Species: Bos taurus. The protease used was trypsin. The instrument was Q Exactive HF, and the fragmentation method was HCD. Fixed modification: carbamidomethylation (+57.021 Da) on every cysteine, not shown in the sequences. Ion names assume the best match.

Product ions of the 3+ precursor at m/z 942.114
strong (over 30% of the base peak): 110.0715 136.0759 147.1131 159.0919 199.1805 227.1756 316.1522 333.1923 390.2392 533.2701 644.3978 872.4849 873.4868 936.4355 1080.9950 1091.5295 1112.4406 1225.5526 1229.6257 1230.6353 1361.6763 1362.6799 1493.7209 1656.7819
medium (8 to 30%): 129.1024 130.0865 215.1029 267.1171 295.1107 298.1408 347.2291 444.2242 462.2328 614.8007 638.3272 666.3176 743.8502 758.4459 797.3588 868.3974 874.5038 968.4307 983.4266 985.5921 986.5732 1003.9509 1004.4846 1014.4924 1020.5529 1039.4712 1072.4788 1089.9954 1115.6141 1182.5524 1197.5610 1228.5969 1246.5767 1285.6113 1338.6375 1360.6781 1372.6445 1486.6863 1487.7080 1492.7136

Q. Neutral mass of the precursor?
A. M = (m/z − 1.00728) × 3 = 2823.320 Da.

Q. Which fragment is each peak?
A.
mz,ion
147.1131,y1+ +K
333.1923,y2+ +W
462.2328,y3+ +E
533.2701,y4+ +A
1091.5295,y10+
1228.5969,y11+ +H
614.8007,y11++
1285.6113,y12+ +G
1372.6445,y13+ +S
1486.6863,y14+ +N
743.8502,y14++
1014.4924,y19++
215.1029,b2+ +VD
316.1522,b3+ +T
666.3176,b6+ +VNH
797.3588,b7+ +M
868.3974,b8+ +A
983.4266,b9+ +D
1225.5526,b11+ +EL
1338.6375,b12+ +I
968.4307,b18++
1003.9509,b19++ +A
1039.4712,b20++ +A
1089.9954,b21++ +T
1246.5767,b24++ +IAE
129.1024,y1-H2O+
130.0865,y1-NH3+
444.2242,y3-H2O+
298.1408,b3-H2O+
1080.9950,b21-H2O++
638.3272,a6+
1197.5610,a11+
936.4355,precursor-NH3+++
110.0715,H immonium
159.0919,W immonium

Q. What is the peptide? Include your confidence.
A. VDTVNHMADELINSGHSDAATIAEWK 99%
Likely also present: ILYMMDEINNPSLTVK, 2+, precursor 940.98. Ions: b2+ 227.1756, y3+ 347.2291, b3+ 390.2392, y6+ 644.3978, y7+ 758.4459, y8+ 872.4849, y12+ 1360.6781